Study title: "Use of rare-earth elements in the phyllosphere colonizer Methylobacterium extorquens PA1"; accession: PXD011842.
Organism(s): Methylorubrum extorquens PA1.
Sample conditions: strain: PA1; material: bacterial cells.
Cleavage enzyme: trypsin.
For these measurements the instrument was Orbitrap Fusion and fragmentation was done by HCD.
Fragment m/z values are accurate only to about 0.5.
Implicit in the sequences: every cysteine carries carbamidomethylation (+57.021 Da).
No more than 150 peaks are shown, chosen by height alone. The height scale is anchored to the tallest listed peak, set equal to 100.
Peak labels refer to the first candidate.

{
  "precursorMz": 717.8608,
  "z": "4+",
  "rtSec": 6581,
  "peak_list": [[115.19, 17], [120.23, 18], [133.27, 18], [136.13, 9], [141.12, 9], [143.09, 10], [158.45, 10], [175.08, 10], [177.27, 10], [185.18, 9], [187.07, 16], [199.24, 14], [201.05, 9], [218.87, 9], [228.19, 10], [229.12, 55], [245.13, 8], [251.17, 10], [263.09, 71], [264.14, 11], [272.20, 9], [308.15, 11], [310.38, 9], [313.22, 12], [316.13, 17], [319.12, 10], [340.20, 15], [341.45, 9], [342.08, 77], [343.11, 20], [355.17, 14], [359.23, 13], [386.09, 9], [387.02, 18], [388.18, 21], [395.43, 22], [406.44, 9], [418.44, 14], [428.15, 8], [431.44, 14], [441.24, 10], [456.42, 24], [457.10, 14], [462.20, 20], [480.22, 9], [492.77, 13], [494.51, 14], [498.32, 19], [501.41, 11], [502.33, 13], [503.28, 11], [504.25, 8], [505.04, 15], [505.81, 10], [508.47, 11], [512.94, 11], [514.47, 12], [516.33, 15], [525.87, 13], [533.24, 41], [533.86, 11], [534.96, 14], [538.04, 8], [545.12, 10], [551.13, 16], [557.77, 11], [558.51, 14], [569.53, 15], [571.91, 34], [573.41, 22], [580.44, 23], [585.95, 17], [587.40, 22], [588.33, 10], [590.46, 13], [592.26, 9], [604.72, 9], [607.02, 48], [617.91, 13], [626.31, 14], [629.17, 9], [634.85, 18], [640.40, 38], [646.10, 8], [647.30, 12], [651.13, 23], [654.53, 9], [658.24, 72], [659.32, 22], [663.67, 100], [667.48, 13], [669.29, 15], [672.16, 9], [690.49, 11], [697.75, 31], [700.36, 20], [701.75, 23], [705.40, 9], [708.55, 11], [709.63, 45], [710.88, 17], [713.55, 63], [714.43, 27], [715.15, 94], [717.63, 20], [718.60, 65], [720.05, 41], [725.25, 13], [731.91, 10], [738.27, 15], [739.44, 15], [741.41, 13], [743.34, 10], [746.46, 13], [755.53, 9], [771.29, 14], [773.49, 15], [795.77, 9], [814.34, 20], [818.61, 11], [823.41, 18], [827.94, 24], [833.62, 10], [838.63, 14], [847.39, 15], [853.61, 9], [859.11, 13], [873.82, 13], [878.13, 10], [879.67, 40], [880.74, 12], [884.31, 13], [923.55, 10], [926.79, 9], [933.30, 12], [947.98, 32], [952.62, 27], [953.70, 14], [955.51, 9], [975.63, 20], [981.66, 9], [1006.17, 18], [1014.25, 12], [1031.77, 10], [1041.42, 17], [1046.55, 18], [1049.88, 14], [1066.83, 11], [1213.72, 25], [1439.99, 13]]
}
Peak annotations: 175.08 = y_1 +R, 388.18 = y_4 +AAA, 501.41 = y_5 +L, 709.63 = y_7 +HA, 879.67 = y_9 +GL, 533.24 = y_10++ +W, 607.02 = y_11++ +F, 663.67 = y_12++ +L, 720.05 = y_13++ +L, 1014.25 = y_18++, 1049.88 = y_19++ +A, 143.09 = b_2 +AA, 272.20 = b_3 +E, 587.40 = b_6 +DAE, 658.24 = b_7 +A, 771.29 = b_8 +I, 640.40 = b_7-H2O, 713.55 = prec-H2O++++, 120.23 = imm(F), 588.33 = b_6 isotope, 659.32 = b_7 isotope, 880.74 = y_9 isotope
Match: AAEDAEAIADEETNLLFWGLHALAAAR
Estimated confidence: confident, 99%
Not ruled out: nothing close
Modifications: none; Elemental formula: C127H194N34O42; Theoretical neutral mass: 2867.4090 Da; Precursor error: +1.8 ppm; Cleavages seen: 15 of 26; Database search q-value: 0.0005